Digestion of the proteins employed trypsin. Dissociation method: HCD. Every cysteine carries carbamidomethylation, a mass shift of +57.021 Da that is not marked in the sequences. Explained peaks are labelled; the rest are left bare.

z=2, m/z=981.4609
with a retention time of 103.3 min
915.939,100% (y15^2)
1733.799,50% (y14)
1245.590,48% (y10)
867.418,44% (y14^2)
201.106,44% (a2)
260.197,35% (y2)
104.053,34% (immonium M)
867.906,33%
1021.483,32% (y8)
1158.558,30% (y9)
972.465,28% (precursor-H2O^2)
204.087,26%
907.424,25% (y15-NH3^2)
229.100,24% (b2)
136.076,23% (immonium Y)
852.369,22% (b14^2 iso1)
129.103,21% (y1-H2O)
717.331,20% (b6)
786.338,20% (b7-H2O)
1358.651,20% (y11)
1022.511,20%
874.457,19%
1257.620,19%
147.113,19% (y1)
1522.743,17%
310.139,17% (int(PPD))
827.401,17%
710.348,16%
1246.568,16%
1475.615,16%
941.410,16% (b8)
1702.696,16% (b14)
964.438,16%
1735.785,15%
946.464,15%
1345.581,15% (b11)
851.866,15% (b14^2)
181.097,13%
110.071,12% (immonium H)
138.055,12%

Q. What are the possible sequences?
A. MPPDYISHFQEQNDLK 99%

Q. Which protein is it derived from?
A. Inositol polyphosphate 4-phosphatase type II (INPP4B, O15327), residues 788 to 803.

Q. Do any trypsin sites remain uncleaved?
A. No site was missed.

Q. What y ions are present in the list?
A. y1, y2, y8, y9, y10, y11, y14 and y15.

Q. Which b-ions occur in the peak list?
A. b2, b6, b8, b11 and b14.